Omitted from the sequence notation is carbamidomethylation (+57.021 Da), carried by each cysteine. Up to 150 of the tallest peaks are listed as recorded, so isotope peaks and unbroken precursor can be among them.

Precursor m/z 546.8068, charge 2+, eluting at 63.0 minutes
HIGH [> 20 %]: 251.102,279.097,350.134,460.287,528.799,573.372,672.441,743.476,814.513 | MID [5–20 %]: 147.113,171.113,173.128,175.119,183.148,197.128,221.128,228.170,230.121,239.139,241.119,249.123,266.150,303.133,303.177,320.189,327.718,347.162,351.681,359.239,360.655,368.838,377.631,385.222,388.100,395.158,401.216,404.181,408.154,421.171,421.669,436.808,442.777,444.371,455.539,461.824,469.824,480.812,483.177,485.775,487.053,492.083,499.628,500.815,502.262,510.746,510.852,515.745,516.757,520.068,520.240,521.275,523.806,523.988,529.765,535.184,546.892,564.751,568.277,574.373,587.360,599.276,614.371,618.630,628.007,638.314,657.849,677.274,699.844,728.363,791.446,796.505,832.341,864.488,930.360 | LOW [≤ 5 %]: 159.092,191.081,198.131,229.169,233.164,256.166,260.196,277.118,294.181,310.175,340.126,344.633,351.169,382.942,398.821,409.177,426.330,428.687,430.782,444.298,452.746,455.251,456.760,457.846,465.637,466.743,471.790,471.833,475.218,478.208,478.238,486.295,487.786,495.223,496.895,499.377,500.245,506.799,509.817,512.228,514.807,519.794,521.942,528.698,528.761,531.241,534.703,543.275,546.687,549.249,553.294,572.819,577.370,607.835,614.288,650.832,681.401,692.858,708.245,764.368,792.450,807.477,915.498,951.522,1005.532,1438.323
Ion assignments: AV internal = 171.113 | y1 = 175.119 | a2 = 251.102 | b2 = 279.097 | y6-H2O^2 = 327.718 | b3 = 350.134 | y3 = 359.239 | b4 = 421.171 | y4 = 460.287 | b5 = 520.240 | y5 = 573.372 | y5+i = 574.373 | y6 = 672.441 | y7 = 743.476 | y8-H2O = 796.505 | y8 = 814.513
ID: DYAAVLTALR (99%)
Modifications: none
Mass error: +1.4 ppm
Matched intensity: 41%
Bonds covered: 7 of 9
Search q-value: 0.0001
Protein match: Uncharacterized protein (TGME49_229790, S8F059)
Position in protein: 443-452
Taxon: Toxoplasma gondii
Measured neutral mass: 1091.599 Da
Residues whose order the peaks leave open: D1-Y2, A8-L9

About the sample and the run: The sample originates from Toxoplasma gondii ME49. Conditions of this sample: extract: streptavidin enrichment of biotinylated proteins, in-gel tryptic digest. Digestion was done with trypsin.